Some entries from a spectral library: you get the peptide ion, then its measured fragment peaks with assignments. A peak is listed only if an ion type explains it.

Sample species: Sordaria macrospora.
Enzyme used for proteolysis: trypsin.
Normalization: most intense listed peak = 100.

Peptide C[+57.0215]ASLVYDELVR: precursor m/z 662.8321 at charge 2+
<pre>
133.043: 16% <a1>
136.075: 7% <immonium Y>
141.065: 12% <internal AS-H2O>
159.077: 3% <internal AS>
173.128: 6% <internal SL-CO>
175.118: 16% <y1>
201.123: 5% <internal SL>
204.079: 51% <a2>
232.074: 34% <b2>
257.160: 2% <y2-NH3>
274.188: 3% <y2>
301.096: 32% <b3-H2O>
319.106: 39% <b3>
387.272: 6% <y3>
404.195: 5% <a4>
414.179: 17% <b4-H2O>
432.190: 5% <b4>
516.312: 26% <y4>
631.340: 18% <y5>
653.822: 2% <precursor-H2O^2+>
776.388: 2% <y6-H2O>
794.402: 100% <y6>
893.470: 79% <y7>
1006.553: 36% <y8>
1093.589: 83% <y9>
</pre>
P(correct): 0.99

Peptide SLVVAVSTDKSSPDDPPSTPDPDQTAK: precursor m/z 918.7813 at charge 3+
<pre>
199.144: 2% <internal VV>
201.123: 18% <b2>
213.087: 3% <internal PD>
270.181: 3% <internal VVA>
300.191: 23% <b3>
319.198: 2% <y3>
328.113: 4% <internal PDD>
381.250: 2% <b4-H2O>
399.260: 7% <b4>
442.300: 3% <a5>
447.255: 6% <y4>
452.286: 8% <b5-H2O>
470.296: 15% <b5>
569.367: 4% <b6>
595.270: 8% <internal PPSTPD>
618.796: 2% <y12-NH3^2+>
659.335: 47% <y6>
871.414: 31% <y8>
972.470: 4% <y9>
1059.501: 4% <y10>
1156.548: 33% <y11>
1174.626: 7% <b12>
1235.580: 4% <y12-H2O>
1253.591: 100% <y12>
1386.704: 2% <b14>
1501.740: 15% <b15>
1502.732: 15% <b15 13C>
1580.691: 3% <y15>
2356.085: 2% <y23>
</pre>
P(correct): 0.99

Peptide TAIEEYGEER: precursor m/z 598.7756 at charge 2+
<pre>
84.045: 1% <immonium E-H2O>
86.097: 80% <immonium L/I>
102.055: 2% <immonium E>
136.076: 4% <immonium Y>
145.097: 47% <a2>
157.134: 6% <internal AI-CO>
173.092: 56% <b2>
175.119: 10% <y1>
185.128: 4% <internal AI>
215.139: 16% <internal IE-CO>
241.081: 1% <internal EE-H2O>
243.134: 19% <internal IE>
259.092: 4% <internal EE>
268.165: 1% <b3-H2O>
286.176: 12% <b3>
287.137: 1% <y2-NH3>
304.162: 16% <y2>
372.176: 6% <internal IEE>
387.221: 1% <a4>
397.208: 3% <b4-H2O>
415.219: 5% <b4>
433.203: 2% <y3>
473.200: 1% <y4-NH3>
490.225: 24% <y4>
636.265: 2% <y5-NH3>
653.288: 52% <y5>
764.321: 8% <y6-H2O>
782.333: 62% <y6>
893.368: 14% <y7-H2O>
911.376: 100% <y7>
1024.459: 42% <y8>
1095.503: 3% <y9>
</pre>
P(correct): 0.99

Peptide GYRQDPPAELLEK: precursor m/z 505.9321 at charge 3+
<pre>
112.087: 1% <immonium R-NH3>
129.102: 7% <y1-H2O>
130.086: 4% <y1-NH3>
136.076: 14% <immonium Y>
141.102: 3% <internal PA-CO>
147.113: 9% <y1>
169.097: 4% <internal PA>
193.097: 11% <a2>
201.087: 3% <internal AE>
243.134: 7% <internal EL>
258.145: 9% <y2-H2O>
276.155: 10% <y2>
298.139: 13% <internal PAE>
310.641: 6% <b5^2+>
314.170: 8% <internal AEL>
350.163: 1% <b6-H2O^2+>
350.656: 4% <b6-NH3^2+>
359.169: 17% <b6^2+>
377.192: 8% <b3>
389.239: 12% <y3>
395.193: 2% <internal PPAE>
411.223: 15% <internal PAEL>
443.213: 3% <b8^2+>
502.323: 11% <y4>
508.274: 3% <internal PPAEL>
524.308: 7% <internal PAELL>
563.257: 3% <internal YRQD>
602.265: 16% <b5-H2O>
603.251: 9% <b5-NH3>
613.350: 4% <y5-H2O>
620.278: 100% <b5>
631.365: 16% <y5>
653.348: 6% <internal PAELLE>
702.404: 40% <y6>
717.329: 28% <b6>
781.437: 3% <y7-H2O>
799.455: 78% <y7>
814.383: 5% <b7>
896.507: 29% <y8>
</pre>
P(correct): 0.99